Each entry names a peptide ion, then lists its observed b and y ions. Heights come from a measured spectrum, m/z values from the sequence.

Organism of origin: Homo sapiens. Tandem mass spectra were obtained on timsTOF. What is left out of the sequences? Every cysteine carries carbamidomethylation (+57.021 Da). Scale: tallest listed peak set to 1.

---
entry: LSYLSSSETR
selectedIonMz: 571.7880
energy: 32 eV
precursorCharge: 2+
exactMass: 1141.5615
mz: [364.187,477.271,492.241,579.273,666.305,779.389,942.453,968.457,1029.485]
rel: [0.39,0.16,0.17,0.22,1.00,0.36,0.28,0.25,0.17]
assignment: ["b3+","b4+","y4+","y5+","y6+","y7+","y8+","b9+","y9+"]

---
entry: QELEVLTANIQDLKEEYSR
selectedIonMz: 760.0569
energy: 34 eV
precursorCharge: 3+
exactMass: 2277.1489
mz: [258.108,599.304,683.299,712.388,733.368,783.892,840.434,954.489,1011.031,1039.505]
rel: [0.54,0.52,0.56,0.25,0.81,1.00,0.40,0.41,0.62,0.65]
assignment: ["b2+","b5+","y5+","b6+","y12++","y13++","y14++","y16++","y17++","y8+"]

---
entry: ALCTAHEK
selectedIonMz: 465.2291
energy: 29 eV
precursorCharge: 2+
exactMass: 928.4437
mz: [413.214,484.251,585.299,654.303,745.330,858.414]
rel: [0.28,0.58,0.57,0.66,0.64,1.00]
assignment: ["y3+","y4+","y5+","b6+","y6+","y7+"]

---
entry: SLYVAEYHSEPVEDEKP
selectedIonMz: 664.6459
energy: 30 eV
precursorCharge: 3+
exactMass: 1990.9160
mz: [364.187,373.208,463.255,488.235,583.770,617.278,638.796,665.302,716.346,729.823,765.341,813.399,814.876,896.407,942.441,963.457,1029.474,1166.532,1329.596]
rel: [0.41,0.10,0.28,0.32,0.36,0.08,0.26,0.20,0.28,0.20,1.00,0.16,0.39,0.57,0.04,0.20,0.13,0.18,0.11]
assignment: ["b3+","y3+","b4+","y4+","y10++","y5+","b11++","y11++","y6+","y12++","y13++","y7+","y14++","y15++","y8+","b8+","y9+","y10+","y11+"]

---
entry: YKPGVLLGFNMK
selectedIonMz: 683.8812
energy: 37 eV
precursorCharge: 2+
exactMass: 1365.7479
mz: [278.153,292.166,392.196,539.265,596.286,658.392,709.370,822.454,828.498,921.523,978.544,1075.597]
rel: [0.83,0.47,0.44,0.54,1.00,0.34,0.24,0.29,0.45,0.38,0.21,0.44]
assignment: ["y2+","b2+","y3+","y4+","y5+","b6+","y6+","y7+","b8+","y8+","y9+","y10+"]

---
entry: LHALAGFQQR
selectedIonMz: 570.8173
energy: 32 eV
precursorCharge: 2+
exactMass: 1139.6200
mz: [251.150,322.187,435.271,506.309,563.330,578.305,635.326,706.363,710.398,819.447,838.457,890.484]
rel: [0.23,0.16,0.31,0.24,0.26,0.50,1.00,0.43,0.28,0.30,0.10,0.66]
assignment: ["b2+","b3+","b4+","b5+","b6+","y4+","y5+","y6+","b7+","y7+","b8+","y8+"]

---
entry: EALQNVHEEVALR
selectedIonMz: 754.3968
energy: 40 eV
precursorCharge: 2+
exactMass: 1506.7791
mz: [314.171,442.230,458.309,556.273,587.351,655.341,716.394,792.400,853.453,921.442,952.521,1066.564,1194.623]
rel: [0.51,0.65,0.36,0.33,0.60,0.60,1.00,0.56,0.86,0.24,0.65,0.48,0.27]
assignment: ["b3+","b4+","y4+","b5+","y5+","b6+","y6+","b7+","y7+","b8+","y8+","y9+","y10+"]

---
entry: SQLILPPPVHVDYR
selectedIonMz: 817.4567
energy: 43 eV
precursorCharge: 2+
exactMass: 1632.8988
mz: [216.098,329.182,338.182,442.266,555.350,788.405,885.458,982.510,1079.563,1305.731]
rel: [0.59,0.88,0.55,0.91,0.40,0.14,0.09,1.00,0.61,0.52]
assignment: ["b2+","b3+","y2+","b4+","b5+","y6+","y7+","y8+","y9+","y11+"]

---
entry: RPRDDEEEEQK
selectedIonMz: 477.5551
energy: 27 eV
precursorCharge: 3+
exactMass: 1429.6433
mz: [275.171,320.662,385.183,410.262,449.704,514.226,525.289,578.747,589.252,642.776,791.342,906.369]
rel: [0.48,0.74,1.00,0.44,0.47,0.72,0.40,0.72,0.37,0.56,0.49,0.15]
assignment: ["y2+","b5++","b6++","b3+","b7++","b8++","b4+","b9++","y9++","b10++","y6+","y7+"]

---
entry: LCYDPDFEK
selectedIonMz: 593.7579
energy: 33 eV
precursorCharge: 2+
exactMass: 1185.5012
mz: [274.122,276.155,423.224,538.251,552.212,635.304,750.330,764.292,911.360,913.394,1073.424]
rel: [0.16,0.16,0.18,0.19,0.11,1.00,0.21,0.05,0.08,0.61,0.15]
assignment: ["b2+","y2+","y3+","y4+","b4+","y5+","y6+","b6+","b7+","y7+","y8+"]

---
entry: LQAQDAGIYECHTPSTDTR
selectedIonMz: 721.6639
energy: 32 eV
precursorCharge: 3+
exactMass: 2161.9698
mz: [242.150,313.187,441.246,537.735,556.273,676.326,777.374,861.873,961.421]
rel: [0.77,0.53,0.54,1.00,0.81,0.48,0.53,0.47,0.64]
assignment: ["b2+","b3+","b4+","y9++","b5+","y6+","y7+","y15++","y17++"]

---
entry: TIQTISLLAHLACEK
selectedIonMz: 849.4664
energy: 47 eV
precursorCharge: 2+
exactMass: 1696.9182
mz: [215.139,343.198,436.186,444.245,507.223,557.329,620.307,644.361,757.366,757.445,828.403,941.487,1054.571,1141.603,1254.688,1355.735]
rel: [0.77,1.00,0.64,0.71,0.89,0.52,0.60,0.73,0.71,0.33,0.97,0.58,0.39,0.50,0.33,0.07]
assignment: ["b2+","b3+","y3+","b4+","y4+","b5+","y5+","b6+","y6+","b7+","y7+","y8+","y9+","y10+","y11+","y12+"]

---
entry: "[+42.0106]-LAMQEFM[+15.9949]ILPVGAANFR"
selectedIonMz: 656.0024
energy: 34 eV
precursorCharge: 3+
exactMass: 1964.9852
mz: [416.227,436.230,472.769,507.267,529.311,578.305,615.281,635.326,734.394,831.447,944.531,1057.615]
rel: [0.15,0.13,0.26,0.24,0.18,0.13,0.14,0.33,0.21,1.00,0.10,0.09]
assignment: ["y8++","y3+","y9++","y4+","y10++","y5+","b5+","y6+","y7+","y8+","y9+","y10+"]